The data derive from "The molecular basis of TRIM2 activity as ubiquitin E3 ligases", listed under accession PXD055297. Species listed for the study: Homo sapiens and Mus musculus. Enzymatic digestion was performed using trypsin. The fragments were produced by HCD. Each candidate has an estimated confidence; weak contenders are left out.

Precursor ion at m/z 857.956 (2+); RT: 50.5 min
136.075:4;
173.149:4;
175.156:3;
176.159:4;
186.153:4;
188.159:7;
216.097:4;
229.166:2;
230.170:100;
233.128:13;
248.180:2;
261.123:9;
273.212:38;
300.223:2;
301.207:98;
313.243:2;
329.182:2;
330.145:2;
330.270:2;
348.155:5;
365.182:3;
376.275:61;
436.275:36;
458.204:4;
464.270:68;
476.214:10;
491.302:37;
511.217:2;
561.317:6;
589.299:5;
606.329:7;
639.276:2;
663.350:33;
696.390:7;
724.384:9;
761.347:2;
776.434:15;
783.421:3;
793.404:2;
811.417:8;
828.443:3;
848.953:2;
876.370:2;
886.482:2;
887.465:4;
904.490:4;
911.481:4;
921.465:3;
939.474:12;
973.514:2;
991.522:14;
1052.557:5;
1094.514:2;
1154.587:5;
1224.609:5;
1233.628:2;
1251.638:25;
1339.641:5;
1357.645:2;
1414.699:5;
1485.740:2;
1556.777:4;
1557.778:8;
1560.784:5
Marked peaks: 376.275 -> y1 +K(tmt), 491.302 -> y2 +D, 606.329 -> y3 +D, 663.350 -> y4 +G, 776.434 -> y5 +I, 904.490 -> y6 +Q, 991.522 -> y7 +S, 1154.587 -> y8 +Y, 1251.638 -> y9 +P, 1414.699 -> y10 +Y, 301.207 -> b1 +(tmt)-A, 464.270 -> b2 +Y, 561.317 -> b3 +P, 724.384 -> b4 +Y, 811.417 -> b5 +S, 939.474 -> b6 +Q, 1052.557 -> b7 +I, 1224.609 -> b9 +GD, 1339.641 -> b10 +D, 589.299 -> y3-NH3, 886.482 -> y6-H2O, 887.465 -> y6-NH3, 973.514 -> y7-H2O, 1233.628 -> y9-H2O, 793.404 -> b5-H2O, 921.465 -> b6-H2O, 273.212 -> a1, 436.275 -> a2, 696.390 -> a4, 783.421 -> a5, 911.481 -> a6, 848.953 -> precursor-H2O++, 216.097 -> int SQ, 233.128 -> int YP-CO, 261.123 -> int YP, 329.182 -> int SQI, 330.145 -> int PYS-H2O, 348.155 -> int PYS, 476.214 -> int PYSQ, 511.217 -> int YPYS, 136.075 -> Y immonium, 230.170 -> intact tag
Call: (tmt)-AYPYSQIGDDK(tmt)
How sure: 99%
Modified residues: a TMT 6/10/11-plex tag on the N-terminus and a TMT 6/10/11-plex tag on K11 | Elemental formula: C72[13C]8H121N15[15N]2O24 | Monoisotopic mass: 1713.8979 Da | Cleavages seen: 10 of 10 | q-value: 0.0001 | Protein match: CCAAT/enhancer-binding protein zeta (Cebpz, P53569) | Position in protein: 493-503